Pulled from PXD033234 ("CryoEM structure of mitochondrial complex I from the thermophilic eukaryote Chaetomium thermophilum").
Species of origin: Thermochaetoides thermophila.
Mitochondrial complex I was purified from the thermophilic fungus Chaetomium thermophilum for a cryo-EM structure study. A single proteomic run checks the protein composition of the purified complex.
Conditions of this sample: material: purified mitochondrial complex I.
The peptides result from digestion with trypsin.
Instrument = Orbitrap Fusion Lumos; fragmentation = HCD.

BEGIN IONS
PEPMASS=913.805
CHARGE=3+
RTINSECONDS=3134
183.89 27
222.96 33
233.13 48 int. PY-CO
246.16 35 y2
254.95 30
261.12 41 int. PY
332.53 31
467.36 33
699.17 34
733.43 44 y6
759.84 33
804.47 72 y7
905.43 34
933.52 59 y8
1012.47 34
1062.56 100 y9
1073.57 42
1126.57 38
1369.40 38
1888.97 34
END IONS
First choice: GGIPYFETSAKEAINVEEAFQVIAR
Assignment confidence: 90%
Competing matches: -
Theoretical neutral mass: 2738.3915 Da; Explained intensity: 47%; Bonds covered: 5 of 24; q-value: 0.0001; Protein match: Rab small monomeric GTPase-like protein (CTHT_0065990, G0SGE1); Residues: 149-173